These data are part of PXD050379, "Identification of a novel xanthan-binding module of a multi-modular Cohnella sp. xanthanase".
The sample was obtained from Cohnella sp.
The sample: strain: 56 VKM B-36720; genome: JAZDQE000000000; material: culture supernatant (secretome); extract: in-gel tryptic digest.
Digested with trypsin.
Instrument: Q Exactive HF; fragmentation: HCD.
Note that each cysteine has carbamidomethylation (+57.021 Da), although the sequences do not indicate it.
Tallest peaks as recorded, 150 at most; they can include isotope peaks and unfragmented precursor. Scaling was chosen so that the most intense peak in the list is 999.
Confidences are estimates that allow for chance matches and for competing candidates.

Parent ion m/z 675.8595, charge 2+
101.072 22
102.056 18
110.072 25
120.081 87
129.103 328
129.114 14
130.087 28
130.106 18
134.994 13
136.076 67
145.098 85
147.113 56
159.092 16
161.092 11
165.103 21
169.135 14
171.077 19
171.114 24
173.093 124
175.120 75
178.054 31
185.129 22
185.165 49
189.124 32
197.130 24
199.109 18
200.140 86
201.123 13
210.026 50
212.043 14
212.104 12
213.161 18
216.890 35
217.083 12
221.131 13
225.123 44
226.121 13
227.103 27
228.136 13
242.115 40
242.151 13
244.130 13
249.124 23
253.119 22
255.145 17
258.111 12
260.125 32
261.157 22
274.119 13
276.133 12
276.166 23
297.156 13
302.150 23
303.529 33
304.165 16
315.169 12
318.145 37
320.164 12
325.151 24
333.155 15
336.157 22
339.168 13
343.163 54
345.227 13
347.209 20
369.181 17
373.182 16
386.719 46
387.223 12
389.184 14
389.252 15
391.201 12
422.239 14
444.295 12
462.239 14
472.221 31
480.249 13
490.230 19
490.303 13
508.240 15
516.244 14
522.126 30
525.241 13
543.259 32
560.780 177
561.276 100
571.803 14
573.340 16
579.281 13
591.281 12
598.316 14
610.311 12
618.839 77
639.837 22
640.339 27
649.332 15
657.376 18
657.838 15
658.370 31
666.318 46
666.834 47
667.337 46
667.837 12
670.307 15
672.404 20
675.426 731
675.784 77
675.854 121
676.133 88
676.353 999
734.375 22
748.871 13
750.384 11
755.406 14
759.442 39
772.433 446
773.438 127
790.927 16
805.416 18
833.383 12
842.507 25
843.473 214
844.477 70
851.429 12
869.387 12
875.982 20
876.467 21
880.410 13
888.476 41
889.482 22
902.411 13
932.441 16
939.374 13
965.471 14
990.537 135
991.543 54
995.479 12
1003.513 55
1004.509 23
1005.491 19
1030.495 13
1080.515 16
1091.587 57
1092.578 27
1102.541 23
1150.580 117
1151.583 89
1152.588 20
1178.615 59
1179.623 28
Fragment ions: 175.120 is y1 +R, 276.166 is y2 +T, 389.252 is y3 +I, 490.303 is y4 +T, 772.433 is y7 +PNA, 386.719 is y7++, 843.473 is y8 +A, 422.239 is y8++, 990.537 is y9 +F, 1091.587 is y10 +T, 1178.615 is y11 +S, 173.093 is b2 +TA, 260.125 is b3 +S, 508.240 is b5 +TF, 579.281 is b6 +A, 657.376 is y6-H2O, 755.406 is y7-NH3, 242.115 is b3-H2O, 343.163 is b4-H2O, 490.230 is b5-H2O, 145.098 is a2, 480.249 is a5, 675.854 is p++, 302.150 is int. TFA-H2O, 318.145 is int. STF-H2O, 320.164 is int. TFA, 336.157 is int. STF, 387.223 is int. ATIT, 120.081 is immonium F, 129.114 is immonium R, 773.438 is y7 13C, 844.477 is y8 13C, 991.543 is y9 13C, 1179.623 is y11 13C
Assignment: TASTFAPNATITR (99%)
PTMs: none; Monoisotopic mass: 1349.6939 Da; Precursor mass error: +7.8 ppm; Share of listed intensity explained: 29%; From protein: S-layer homology domain-containing protein (KB449_35620, A0ABT6TTX3); Precursor neutral mass: 1349.704 Da; Order not fixed by the main ion series: T1-A2, P7-A9